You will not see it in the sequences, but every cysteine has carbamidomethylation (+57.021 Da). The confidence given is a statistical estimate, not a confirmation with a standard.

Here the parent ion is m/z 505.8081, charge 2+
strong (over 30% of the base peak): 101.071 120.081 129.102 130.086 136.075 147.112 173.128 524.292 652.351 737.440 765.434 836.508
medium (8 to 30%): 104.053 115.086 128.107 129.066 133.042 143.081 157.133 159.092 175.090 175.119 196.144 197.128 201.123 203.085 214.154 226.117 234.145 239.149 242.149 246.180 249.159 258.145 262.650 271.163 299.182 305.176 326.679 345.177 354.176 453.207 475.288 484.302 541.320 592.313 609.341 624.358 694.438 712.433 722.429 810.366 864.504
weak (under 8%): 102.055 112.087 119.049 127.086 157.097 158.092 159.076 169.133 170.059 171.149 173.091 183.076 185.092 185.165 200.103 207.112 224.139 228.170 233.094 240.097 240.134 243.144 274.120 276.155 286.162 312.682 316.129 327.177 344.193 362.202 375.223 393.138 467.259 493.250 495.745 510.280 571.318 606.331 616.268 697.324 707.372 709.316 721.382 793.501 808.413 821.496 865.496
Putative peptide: [Carbamyl]-VRPQQLVK
Probability correct: 0.80
Labelled peaks: [(147.112, "y(1)"), (246.180, "y(2)"), (712.433, "y(6)"), (143.081, "b(1)"), (299.182, "b(2)"), (524.292, "b(4)"), (262.650, "b(4)²⁺"), (652.351, "b(5)"), (326.679, "b(5)²⁺"), (765.434, "b(6)"), (864.504, "b(7)"), (129.102, "y(1)-H2O"), (130.086, "y(1)-NH3"), (228.170, "y(2)-H2O"), (115.086, "a(1)"), (624.358, "a(5)"), (737.440, "a(6)"), (836.508, "a(7)"), (354.176, "internal PQQ"), (467.259, "internal PQQL"), (510.280, "internal RPQQ"), (101.071, "immonium Q"), (112.087, "immonium R-NH3")]

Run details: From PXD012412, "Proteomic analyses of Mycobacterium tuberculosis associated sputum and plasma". The study's record names Mycobacterium tuberculosis and Homo sapiens. Digestion: trypsin. Instrument and fragmentation method: Q Exactive, HCD.